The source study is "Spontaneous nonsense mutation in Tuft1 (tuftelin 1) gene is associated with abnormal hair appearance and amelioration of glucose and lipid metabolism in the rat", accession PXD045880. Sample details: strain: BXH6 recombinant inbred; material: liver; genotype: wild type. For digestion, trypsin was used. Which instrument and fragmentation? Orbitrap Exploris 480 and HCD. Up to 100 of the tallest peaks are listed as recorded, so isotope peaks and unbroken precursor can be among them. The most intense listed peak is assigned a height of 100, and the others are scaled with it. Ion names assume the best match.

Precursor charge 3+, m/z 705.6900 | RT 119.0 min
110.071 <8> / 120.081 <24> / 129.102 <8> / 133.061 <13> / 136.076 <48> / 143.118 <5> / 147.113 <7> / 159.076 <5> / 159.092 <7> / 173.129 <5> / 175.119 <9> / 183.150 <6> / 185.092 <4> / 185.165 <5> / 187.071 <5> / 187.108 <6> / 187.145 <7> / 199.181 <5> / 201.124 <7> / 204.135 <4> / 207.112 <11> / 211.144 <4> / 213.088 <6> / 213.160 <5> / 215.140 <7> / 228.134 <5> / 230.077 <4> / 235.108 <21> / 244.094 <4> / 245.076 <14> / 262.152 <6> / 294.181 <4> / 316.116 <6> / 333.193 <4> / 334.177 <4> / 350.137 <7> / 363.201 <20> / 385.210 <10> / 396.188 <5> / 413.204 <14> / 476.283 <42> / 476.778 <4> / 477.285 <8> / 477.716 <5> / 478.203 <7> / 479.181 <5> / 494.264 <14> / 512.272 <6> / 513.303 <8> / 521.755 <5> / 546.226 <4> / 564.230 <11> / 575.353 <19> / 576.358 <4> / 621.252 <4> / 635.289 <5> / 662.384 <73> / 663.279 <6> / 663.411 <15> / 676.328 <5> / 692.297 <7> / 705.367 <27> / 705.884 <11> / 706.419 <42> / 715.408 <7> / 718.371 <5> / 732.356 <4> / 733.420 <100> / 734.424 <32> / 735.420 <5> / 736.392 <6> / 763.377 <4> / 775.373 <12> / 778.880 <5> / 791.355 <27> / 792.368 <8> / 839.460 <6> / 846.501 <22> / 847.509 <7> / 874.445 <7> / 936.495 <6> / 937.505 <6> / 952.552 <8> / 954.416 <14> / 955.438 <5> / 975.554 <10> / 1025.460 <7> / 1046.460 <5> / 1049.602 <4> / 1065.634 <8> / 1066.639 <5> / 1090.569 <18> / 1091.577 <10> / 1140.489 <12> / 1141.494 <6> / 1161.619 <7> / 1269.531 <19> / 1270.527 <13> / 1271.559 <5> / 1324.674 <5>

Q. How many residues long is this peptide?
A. It contains 19 residues.

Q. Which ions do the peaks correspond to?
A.
175.119	y1 +R
262.152	y2 +S
363.201	y3 +T
476.283	y4 +L
575.353	y5 +V
662.384	y6 +S
733.420	y7 +A
846.501	y8 +I
975.554	y9 +E
1090.569	y10 +D
1161.619	y11 +A
1324.674	y12 +Y
235.108	b2 +YA
334.177	b3 +V
564.230	b5 +DD
791.355	b7 +VQ
954.416	b8 +Y
1025.460	b9 +A
1140.489	b10 +D
1269.531	b11 +E
715.408	y7-H2O
546.226	b5-H2O
207.112	a2
159.076	AS internal
185.165	VL-CO internal
187.071	AD internal
187.108	SV internal
187.145	LT-CO internal
213.160	VL internal
215.140	LT internal
228.134	VQ internal
245.076	DE internal
316.116	ADE internal
350.137	YAD internal
479.181	YADE internal
136.076	immonium Y
477.285	y4 13C
576.358	y5 13C
734.424	y7 13C
847.509	y8 13C
1091.577	y10 13C
1141.494	b10 13C
1270.527	b11 13C

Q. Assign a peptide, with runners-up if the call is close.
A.
- YAVDDVQYADEIASVLTSR - 90%